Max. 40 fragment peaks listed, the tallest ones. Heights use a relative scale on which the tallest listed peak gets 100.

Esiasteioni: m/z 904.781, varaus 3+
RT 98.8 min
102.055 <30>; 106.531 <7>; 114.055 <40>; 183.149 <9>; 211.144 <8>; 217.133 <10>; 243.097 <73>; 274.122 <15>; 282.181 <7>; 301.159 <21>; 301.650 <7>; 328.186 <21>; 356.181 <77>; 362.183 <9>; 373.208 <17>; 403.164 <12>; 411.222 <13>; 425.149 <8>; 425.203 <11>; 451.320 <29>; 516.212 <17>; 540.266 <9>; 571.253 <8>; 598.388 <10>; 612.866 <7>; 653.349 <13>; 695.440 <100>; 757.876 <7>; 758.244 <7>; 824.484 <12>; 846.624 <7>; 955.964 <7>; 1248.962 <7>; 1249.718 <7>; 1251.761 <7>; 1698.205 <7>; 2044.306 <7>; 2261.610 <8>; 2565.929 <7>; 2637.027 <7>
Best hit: (+42.01)-AELC(+57.02)PLAEELSC(+57.02)SIC(+57.02)LEPFK(+304.21)
Est. probability: 90%
Modified residues: acetylation on the N-terminus, carbamidomethylation on C4, carbamidomethylation on C12, carbamidomethylation on C15 and a TMTpro tag on K20
Calculated monoisotopic mass: 2711.3181 Da
Bond coverage: 8 of 19
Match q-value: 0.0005
From protein: E3 ubiquitin/ISG15 ligase TRIM25 (TRIM25, Q14258)
Position in protein: 2-21
Protein's organism: Homo sapiens
Identified fragments:
| m/z | ion |
|---|---|
| 102.055 | Imm-E |
| 114.055 | b_1 |
| 183.149 | PL-CO internal |
| 211.144 | PL internal |
| 243.097 | b_2 |
| 274.122 | LC(+57.02) internal |
| 282.181 | PLA internal |
| 328.186 | a_3 |
| 356.181 | b_3 |
| 403.164 | ELC(+57.02) internal |
| 411.222 | PLAE internal |
| 451.320 | y_1 |
| 516.212 | b_4 |
| 540.266 | PLAEE internal |
| 598.388 | y_2 |
| 653.349 | PLAEEL internal |
| 695.440 | y_3 |
| 824.484 | y_4 |

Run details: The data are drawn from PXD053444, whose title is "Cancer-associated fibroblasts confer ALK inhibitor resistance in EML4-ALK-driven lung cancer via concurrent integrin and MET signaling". Sample from Homo sapiens. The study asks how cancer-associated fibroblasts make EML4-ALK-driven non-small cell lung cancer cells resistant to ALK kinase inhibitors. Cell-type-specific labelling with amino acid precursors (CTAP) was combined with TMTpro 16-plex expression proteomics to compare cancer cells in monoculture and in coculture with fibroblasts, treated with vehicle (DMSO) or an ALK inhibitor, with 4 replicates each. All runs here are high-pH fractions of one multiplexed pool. Conditions of this sample: run type: fraction series; extract: whole proteome (no phospho-enrichment); tmt channels: vehicle (DMSO) or ALK inhibitor (AL1), monoculture or coculture with fibroblasts, 4 replicates each; fraction: 11. The proteins had been digested by trypsin. Acquired on Q Exactive with HCD.